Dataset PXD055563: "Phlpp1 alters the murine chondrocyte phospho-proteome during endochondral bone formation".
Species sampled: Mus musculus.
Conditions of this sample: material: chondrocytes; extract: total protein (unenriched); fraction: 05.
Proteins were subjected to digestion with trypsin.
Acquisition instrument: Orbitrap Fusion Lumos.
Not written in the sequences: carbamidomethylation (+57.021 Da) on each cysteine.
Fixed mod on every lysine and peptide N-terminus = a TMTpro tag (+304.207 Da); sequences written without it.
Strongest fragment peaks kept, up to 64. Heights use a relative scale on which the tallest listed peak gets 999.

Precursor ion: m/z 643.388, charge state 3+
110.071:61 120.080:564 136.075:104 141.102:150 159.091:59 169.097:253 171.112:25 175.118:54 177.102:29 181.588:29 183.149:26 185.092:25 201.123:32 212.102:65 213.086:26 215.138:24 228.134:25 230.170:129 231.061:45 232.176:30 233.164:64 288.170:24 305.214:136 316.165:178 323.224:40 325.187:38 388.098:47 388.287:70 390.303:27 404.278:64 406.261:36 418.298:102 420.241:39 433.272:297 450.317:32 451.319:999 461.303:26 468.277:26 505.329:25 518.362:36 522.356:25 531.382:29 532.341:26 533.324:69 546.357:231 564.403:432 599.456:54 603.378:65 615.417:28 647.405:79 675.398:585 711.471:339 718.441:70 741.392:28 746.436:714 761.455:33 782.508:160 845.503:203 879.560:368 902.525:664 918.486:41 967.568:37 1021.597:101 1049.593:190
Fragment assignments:
ion	m/z
y(1) +K	451.319
y(2) +I	564.403
y(3) +F	711.471
y(4) +A	782.508
y(5) +P	879.560
b(1) +Q	433.272
b(2) +I	546.357
b(3) +E	675.398
b(4) +A	746.436
b(5) +V	845.503
b(6) +G	902.525
b(7) +F	1049.593
a(2)	518.362
a(3)	647.405
a(4)	718.441
a(7)	1021.597
int(PA-CO)	141.102
int(PA)	169.097
int(AV)	171.112
int(AVG)	228.134
int(FPA)	316.165
imm. F	120.080
intact tag	305.214
Peptide call: QIEAVGFPAFIK
How sure: secure, 99%
Chemical formula: C80[13C]14H148N16[15N]4O22
Calculated monoisotopic mass: 1927.1428 Da
Intensity explained: 79%
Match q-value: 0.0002
Protein: Copper-transporting ATPase 1 (Atp7a, Q64430)
Species: Mus musculus
Measured neutral mass: 1927.142 Da